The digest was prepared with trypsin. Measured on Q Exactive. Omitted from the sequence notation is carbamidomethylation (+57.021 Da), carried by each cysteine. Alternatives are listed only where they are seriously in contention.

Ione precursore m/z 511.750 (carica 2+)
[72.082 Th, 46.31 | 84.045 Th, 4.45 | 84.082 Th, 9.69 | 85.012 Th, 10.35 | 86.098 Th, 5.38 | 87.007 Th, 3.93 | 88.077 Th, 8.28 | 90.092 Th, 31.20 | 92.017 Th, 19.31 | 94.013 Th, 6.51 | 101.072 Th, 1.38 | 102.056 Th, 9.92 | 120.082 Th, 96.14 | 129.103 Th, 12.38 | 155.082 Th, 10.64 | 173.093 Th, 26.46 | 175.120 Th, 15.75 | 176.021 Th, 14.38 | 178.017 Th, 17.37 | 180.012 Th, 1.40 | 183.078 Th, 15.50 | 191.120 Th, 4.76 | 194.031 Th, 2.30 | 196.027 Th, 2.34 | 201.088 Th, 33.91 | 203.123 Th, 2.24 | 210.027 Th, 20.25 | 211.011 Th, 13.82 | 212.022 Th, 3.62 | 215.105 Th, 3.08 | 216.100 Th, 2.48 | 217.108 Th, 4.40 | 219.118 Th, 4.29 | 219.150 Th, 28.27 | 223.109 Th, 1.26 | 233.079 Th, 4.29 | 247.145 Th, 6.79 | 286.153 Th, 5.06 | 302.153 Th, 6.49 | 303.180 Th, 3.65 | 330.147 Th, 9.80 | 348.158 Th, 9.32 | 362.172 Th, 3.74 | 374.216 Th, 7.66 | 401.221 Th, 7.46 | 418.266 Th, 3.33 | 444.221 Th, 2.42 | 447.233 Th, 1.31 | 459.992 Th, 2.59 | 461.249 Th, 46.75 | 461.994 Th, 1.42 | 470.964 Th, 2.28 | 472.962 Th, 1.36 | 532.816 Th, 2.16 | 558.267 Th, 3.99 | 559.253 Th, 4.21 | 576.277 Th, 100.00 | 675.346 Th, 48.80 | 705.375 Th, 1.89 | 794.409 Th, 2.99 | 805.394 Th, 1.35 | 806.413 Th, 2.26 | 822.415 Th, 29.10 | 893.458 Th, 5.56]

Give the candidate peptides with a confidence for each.
EAFVDSAQR [almost certain]

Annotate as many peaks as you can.
- 175.120: y1
- 303.180: y2
- 374.216: y3
- 461.249: y4
- 576.277: y5
- 675.346: y6
- 822.415: y7
- 893.458: y8
- 447.233: y8(2+)
- 201.088: b2
- 348.158: b3
- 286.153: y2-NH3
- 444.221: y4-NH3
- 558.267: y5-H2O
- 559.253: y5-NH3
- 805.394: y7-NH3
- 183.078: b2-H2O
- 330.147: b3-H2O
- 102.056: a1
- 173.093: a2
- 215.105: int. VD
- 219.150: int. FV-CO
- 247.145: int. FV
- 362.172: int. FVD
- 72.082: immonium V
- 84.045: immonium E-H2O
- 101.072: immonium Q
- 120.082: immonium F

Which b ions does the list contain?
b2 and b3.

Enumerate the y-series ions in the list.
y1, y2, y3, y4, y5, y6, y7 and y8.

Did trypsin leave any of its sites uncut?
None present.

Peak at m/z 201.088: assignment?
m/z 201.088 represents b2, namely the first 2 residues (EA), charge 1+.